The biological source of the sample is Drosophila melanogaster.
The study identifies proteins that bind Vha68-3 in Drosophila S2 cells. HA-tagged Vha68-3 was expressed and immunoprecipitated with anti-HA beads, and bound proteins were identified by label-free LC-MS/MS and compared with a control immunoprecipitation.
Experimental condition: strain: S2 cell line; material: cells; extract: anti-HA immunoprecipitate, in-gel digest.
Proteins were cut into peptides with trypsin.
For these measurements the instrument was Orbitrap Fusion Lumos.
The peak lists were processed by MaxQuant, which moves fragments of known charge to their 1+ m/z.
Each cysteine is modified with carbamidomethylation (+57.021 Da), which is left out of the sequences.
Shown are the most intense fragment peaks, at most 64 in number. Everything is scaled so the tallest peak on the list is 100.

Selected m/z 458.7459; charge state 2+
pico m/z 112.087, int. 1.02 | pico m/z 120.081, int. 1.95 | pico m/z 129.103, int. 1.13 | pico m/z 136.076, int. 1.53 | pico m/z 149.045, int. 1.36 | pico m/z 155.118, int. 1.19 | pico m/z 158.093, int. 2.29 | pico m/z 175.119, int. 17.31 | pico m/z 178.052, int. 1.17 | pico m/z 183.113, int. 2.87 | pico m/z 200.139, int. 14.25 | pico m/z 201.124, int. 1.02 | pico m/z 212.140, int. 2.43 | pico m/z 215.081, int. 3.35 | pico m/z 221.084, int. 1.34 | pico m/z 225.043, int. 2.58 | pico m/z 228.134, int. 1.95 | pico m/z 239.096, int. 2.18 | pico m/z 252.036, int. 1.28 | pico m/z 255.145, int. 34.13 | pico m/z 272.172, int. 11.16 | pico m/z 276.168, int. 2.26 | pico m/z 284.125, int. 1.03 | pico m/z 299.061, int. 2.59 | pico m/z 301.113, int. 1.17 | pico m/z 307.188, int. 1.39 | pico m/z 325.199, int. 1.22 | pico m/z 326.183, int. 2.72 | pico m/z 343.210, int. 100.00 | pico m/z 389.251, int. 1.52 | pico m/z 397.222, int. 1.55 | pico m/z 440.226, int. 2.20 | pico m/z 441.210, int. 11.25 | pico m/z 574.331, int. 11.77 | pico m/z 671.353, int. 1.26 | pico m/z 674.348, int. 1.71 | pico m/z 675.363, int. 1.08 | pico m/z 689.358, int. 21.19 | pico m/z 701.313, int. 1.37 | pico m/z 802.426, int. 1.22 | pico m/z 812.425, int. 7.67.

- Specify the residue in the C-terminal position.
  R, arginine.

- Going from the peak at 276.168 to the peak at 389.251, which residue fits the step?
  The spacing of 113.083 matches leucine or isoleucine (L/I), whose residue mass is 113.084.

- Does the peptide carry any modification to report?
  Modifications to report: none.

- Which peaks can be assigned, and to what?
  175.119 → y1
276.168 → y2
389.251 → y3
574.331 → y5
689.358 → y6
228.134 → b2
158.093 → y1-NH3
671.353 → y6-H2O
200.139 → a2
301.113 → int(DGQ)
112.087 → immonium R-NH3

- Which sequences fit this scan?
  NLDGQITR
Confidence: 99%

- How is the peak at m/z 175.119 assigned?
  That peak, m/z 175.119, is y1: the last residue (R), charge 1+.